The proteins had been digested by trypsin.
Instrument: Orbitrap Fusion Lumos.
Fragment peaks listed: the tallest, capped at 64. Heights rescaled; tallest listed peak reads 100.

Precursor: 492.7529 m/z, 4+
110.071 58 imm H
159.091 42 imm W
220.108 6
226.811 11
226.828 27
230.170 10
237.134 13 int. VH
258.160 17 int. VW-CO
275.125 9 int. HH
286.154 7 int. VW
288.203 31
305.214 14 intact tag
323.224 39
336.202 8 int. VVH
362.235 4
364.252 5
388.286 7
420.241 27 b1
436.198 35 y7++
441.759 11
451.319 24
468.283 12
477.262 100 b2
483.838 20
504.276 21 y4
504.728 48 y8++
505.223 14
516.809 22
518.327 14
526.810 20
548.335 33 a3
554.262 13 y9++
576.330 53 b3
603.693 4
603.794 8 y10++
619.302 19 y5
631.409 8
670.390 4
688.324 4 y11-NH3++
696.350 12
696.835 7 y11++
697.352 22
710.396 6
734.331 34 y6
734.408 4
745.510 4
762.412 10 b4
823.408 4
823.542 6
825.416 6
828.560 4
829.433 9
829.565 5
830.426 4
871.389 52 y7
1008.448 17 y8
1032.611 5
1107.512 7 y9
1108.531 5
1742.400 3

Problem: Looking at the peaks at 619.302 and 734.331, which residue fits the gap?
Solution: Gap 115.029: aspartate (D), residue mass 115.027.

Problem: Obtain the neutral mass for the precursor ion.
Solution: Taking the proton mass 1.00728 off the m/z and then multiplying by 4 gives 1966.982 Da.

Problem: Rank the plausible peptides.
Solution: [TMTpro]-DGVWVVHHDDTLDR (secure, 99%)

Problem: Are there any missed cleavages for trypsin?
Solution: No, none.

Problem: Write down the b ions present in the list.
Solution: b1, b2, b3 and b4.

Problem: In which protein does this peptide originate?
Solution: Putative phosphodiesterase (glpQ, Q6MN75), residues 39 to 52.